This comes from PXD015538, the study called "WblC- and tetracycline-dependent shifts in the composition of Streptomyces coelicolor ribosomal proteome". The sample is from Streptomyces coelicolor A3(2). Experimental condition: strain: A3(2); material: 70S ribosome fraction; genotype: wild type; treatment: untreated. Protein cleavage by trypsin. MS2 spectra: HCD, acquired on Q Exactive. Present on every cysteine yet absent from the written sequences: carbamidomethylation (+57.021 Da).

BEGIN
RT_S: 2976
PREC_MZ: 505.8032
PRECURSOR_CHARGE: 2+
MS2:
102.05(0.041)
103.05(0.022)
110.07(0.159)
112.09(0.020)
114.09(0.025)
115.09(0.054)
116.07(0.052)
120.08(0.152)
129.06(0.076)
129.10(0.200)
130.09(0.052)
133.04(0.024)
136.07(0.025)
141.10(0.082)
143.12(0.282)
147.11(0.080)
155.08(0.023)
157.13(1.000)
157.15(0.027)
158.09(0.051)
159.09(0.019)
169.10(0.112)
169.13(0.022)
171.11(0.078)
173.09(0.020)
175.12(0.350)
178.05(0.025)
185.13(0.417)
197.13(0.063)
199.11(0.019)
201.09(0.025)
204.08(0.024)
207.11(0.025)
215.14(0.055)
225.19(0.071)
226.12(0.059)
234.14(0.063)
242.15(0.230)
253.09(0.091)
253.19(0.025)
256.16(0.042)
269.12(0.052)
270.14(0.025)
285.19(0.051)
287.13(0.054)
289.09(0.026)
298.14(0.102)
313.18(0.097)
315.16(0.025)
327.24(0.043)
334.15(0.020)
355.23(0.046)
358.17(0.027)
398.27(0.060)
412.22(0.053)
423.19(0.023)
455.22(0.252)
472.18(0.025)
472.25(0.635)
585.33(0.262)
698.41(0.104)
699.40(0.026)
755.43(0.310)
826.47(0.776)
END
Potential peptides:
1. AIAGLLPAER, 90%
Mods: none
Calculated monoisotopic mass: 1009.5920 Da
Precursor mass error: -0.2 ppm
Backbone bonds with an ion: 6 of 9
From protein: ABC transporter ATP-binding component (SCO6758, Q9X7V3)
Location: 79-88
Taxon: Streptomyces coelicolor
Observed mass: 1009.592 Da
Matched peaks:
- 175.12: y1
- 472.25: y4
- 585.33: y5
- 755.43: y7
- 826.47: y8
- 185.13: b2
- 256.16: b3
- 313.18: b4
- 158.09: y1-17
- 287.13: y2-17
- 358.17: y3-17
- 455.22: y4-17
- 157.13: a2
- 285.19: a4
- 129.06: internal AG
- 141.10: internal PA-28
- 143.12: internal GL-28
- 169.10: internal PA
- 171.11: internal GL
- 173.09: internal AE-28
- 201.09: internal AE
- 242.15: internal IAG
- 298.14: internal PAE
- 355.23: internal IAGL
- 102.05: imm E
- 112.09: imm R-17